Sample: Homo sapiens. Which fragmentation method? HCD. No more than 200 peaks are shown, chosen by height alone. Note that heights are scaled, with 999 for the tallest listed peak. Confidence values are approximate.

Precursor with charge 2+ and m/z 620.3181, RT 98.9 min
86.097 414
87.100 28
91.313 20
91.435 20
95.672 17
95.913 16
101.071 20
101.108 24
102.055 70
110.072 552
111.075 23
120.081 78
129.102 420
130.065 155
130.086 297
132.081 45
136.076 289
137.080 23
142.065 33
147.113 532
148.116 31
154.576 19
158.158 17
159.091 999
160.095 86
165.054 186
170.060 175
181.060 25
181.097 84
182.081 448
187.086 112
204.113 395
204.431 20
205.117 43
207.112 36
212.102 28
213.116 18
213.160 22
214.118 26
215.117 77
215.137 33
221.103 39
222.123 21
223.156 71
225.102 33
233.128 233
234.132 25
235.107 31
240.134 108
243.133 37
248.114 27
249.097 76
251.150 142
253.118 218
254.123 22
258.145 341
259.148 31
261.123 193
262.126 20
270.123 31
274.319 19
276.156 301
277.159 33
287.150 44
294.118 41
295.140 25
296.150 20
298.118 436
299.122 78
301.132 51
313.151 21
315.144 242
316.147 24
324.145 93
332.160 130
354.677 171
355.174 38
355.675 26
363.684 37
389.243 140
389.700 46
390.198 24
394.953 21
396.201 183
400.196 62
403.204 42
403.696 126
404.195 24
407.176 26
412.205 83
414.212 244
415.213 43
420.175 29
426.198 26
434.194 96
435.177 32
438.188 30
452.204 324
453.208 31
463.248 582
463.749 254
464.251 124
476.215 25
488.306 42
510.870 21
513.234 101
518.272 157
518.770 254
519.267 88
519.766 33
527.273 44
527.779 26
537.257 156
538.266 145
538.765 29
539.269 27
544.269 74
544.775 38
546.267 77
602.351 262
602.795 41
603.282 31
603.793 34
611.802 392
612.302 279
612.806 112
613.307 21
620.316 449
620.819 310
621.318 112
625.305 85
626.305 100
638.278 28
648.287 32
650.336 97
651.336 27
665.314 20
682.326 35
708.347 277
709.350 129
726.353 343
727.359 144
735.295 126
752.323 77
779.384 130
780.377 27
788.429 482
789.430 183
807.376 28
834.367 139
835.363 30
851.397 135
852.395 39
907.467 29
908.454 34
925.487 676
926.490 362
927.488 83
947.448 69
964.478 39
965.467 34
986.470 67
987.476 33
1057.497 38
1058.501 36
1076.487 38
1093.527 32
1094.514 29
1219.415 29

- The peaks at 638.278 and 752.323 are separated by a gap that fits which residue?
  Spacing 114.045 -> asparagine (N), residue mass 114.043.

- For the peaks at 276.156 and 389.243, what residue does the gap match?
  Between the peaks lies a gap of 113.087, matching leucine or isoleucine (L/I), for which the residue mass is 113.084.

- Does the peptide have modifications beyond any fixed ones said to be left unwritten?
  Negative.

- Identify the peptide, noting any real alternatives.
  WQHWNVLEK (99%)

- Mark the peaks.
  immonium L/I 86.10 | immonium L/I iso1 87.10 | immonium Q 101.07 | immonium K 101.11 | immonium E 102.06 | immonium H 110.07 | immonium H iso1 111.08 | y1-H2O 129.10 | y1-NH3 130.09 | y1 147.11 | y1 iso1 148.12 | immonium W 159.09 | immonium W iso1 160.10 | internal-VL 213.16 | internal-NV 214.12 | internal-LE-CO 215.14 | internal-LE 243.13 | y2-H2O 258.15 | y2-H2O iso1 259.15 | y2 276.16 | y2 iso1 277.16 | a2 287.15 | internal-HW-CO 296.15 | b2-NH3 298.12 | b2-NH3 iso1 299.12 | internal-WN 301.13 | b2 315.14 | b2 iso1 316.15 | internal-HW 324.15 | y3 389.24 | internal-WNV 400.20 | b6++ 426.20 | b3-H2O 434.19 | b3-NH3 435.18 | internal-HWN 438.19 | b3 452.20 | b3 iso1 453.21 | y7++ 463.25 | y7++ iso1 463.75 | y7++ iso2 464.25 | y4 488.31 | y8-H2O++ 518.27 | y8-NH3++ 518.77 | y8-NH3++ iso1 519.27 | y8-NH3++ iso2 519.77 | y8++ 527.27 | y8++ iso1 527.78 | internal-HWNV 537.26 | y5 602.35 | p-NH3++ 611.80 | p-NH3++ iso1 612.30 | p-NH3++ iso2 612.81 | p-NH3++ iso3 613.31 | p++ 620.32 | p++ iso1 620.82 | p++ iso2 621.32 | b4 638.28 | b5-NH3 735.30 | b5 752.32 | y6 788.43 | y6 iso1 789.43 | b6-NH3 834.37 | b6-NH3 iso1 835.36 | b6 851.40 | b6 iso1 852.40 | y7-H2O 907.47 | y7-NH3 908.45 | y7 925.49 | y7 iso1 926.49 | y7 iso2 927.49 | b7-NH3 947.45 | b7 964.48 | b8-NH3 1076.49 | b8 1093.53

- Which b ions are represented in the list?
  b2, b3, b4, b5, b6, b7 and b8.

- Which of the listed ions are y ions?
  y1, y2, y3, y4, y5, y6, y7 and y8.

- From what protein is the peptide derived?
  Integrin alpha-IIb (ITGA2B, P08514), residues 141 to 149.